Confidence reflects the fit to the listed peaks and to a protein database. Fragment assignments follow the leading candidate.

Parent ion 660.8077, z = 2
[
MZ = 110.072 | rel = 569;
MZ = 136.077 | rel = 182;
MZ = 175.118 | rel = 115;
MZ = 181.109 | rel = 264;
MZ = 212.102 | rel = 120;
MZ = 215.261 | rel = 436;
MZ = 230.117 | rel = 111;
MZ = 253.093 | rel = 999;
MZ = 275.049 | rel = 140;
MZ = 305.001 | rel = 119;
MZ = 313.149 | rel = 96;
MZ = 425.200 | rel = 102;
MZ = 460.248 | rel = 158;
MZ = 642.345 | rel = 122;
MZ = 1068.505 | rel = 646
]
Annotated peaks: 175.118: y1, 1068.505: y9, 253.093: b2, 110.072: imm H
Interpretation: HDPSDTHWLGR
P(correct): 60%
Next best: none of these - 40%
Neutral mass: 1319.601 Da

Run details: Sample origin: Mycobacterium tuberculosis. Sample conditions: material: cells; medium: Middlebrook 7H9 with OADC; extract: whole-cell lysate, in-gel trypsin digest. Peptides were generated by digestion with trypsin. Tandem mass spectra were obtained on Q Exactive.